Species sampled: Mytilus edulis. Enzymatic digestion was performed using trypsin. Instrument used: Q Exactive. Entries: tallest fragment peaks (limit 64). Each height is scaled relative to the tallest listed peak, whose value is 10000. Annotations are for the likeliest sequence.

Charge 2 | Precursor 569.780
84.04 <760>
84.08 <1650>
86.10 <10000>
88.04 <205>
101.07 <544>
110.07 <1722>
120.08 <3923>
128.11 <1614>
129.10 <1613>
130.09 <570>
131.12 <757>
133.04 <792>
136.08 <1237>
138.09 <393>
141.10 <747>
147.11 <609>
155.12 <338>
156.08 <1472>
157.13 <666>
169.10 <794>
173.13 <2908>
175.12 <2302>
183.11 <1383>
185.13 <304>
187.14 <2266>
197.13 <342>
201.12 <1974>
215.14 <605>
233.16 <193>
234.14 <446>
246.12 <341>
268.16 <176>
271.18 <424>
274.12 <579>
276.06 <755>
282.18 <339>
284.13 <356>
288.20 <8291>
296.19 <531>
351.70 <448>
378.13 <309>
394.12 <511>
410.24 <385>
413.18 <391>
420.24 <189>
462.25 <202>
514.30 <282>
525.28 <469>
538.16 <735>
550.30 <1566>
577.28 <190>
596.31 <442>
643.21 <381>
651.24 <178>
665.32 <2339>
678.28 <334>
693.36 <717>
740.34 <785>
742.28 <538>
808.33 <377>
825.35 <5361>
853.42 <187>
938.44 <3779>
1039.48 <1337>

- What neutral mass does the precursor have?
  A neutral mass of 1137.545 Da follows from (m/z − 1.00728) × 2.

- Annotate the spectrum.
  175.12: y1 +R, 288.20: y2 +I, 550.30: y4 +FD, 665.32: y5 +D, 825.35: y6 +C[+57.0215], 413.18: y6^2, 938.44: y7 +L, 1039.48: y8 +T, 201.12: b2 +VT, 271.18: y2-NH3, 808.33: y6-NH3, 183.11: b2-H2O, 296.19: b3-H2O, 173.13: a2, 187.14: internal TL-CO, 197.13: internal TL-H2O, 215.14: internal TL, 246.12: internal LC[+57.0215]-CO, 274.12: internal LC[+57.0215], 276.06: internal C[+57.0215]D, 378.13: internal DFD, 538.16: internal C[+57.0215]DFD, 86.10: immonium L/I, 88.04: immonium D, 120.08: immonium F, 133.04: immonium C(cam)

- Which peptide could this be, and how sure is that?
  VTLC[+57.0215]DFDIR
Reliability: secure, 98%

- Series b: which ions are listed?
  b2.

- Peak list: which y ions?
  y1, y2, y4, y5, y6, y7 and y8.